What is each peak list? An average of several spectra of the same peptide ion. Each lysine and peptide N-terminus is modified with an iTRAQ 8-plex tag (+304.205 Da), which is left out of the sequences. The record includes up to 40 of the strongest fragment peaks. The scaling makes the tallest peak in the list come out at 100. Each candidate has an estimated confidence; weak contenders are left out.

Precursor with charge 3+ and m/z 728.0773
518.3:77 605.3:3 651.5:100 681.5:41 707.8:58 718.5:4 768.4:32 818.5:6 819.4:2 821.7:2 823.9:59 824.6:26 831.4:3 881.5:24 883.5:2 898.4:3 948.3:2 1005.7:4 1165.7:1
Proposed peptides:
1) EAVNVSLGNLLSYPFVR, 0.90
Elemental formula: C93[13C]7H160N25[15N]O28
Theoretical neutral mass: 2181.2101 Da
Intensity explained: 88%
Backbone bonds with an ion: 6 of 16
Order taken from the database: E1-N4, V5-L7, G8-L10, P14-R17
Matched peaks: y4 at 518.3 | b10++ at 651.5 | y5 at 681.5 | b11++ at 707.8 | b4 at 718.5 | y6 at 768.4 | b13-H2O++ at 823.9 | y7 at 881.5 | y10 at 1165.7

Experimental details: The sample originates from Arabidopsis thaliana. Note that fragmentation was by CID. Fragment m/z values are accurate only to about 0.5.